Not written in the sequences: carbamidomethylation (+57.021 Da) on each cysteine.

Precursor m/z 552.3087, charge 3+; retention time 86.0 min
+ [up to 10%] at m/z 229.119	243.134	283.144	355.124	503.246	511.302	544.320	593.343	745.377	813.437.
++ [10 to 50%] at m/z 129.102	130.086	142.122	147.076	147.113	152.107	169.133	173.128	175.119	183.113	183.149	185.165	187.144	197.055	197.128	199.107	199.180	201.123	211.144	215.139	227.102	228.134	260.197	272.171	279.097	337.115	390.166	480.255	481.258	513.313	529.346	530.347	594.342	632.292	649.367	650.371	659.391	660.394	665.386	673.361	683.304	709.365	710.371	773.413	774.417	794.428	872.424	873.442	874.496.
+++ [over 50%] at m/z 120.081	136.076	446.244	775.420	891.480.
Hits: {"KELLQEQLEQLQR": "very likely"}
Formula: C71H123N21O24; Calculated mass: 1653.9050 Da; Precursor mass error: -0.4 ppm; Bond coverage: 3 of 12; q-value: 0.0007; From protein: NF-kappa-B essential modulator (IKBKG, Q9Y6K9); Location: 326-338; Neutral mass: 1653.904 Da
Identified fragments:
175.119	y1
544.320	y4
673.361	y5

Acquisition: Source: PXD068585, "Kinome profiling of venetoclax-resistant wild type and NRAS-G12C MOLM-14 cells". This sample is of Homo sapiens origin. Recorded for this sample: strain: MOLM-14; material: cells; genotype: NRAS G12C; extract: multiplexed kinase inhibitor bead enrichment. Proteins were cut into peptides with trypsin. The peptide ions were fragmented by HCD; the mass spectrometer was Q Exactive HF.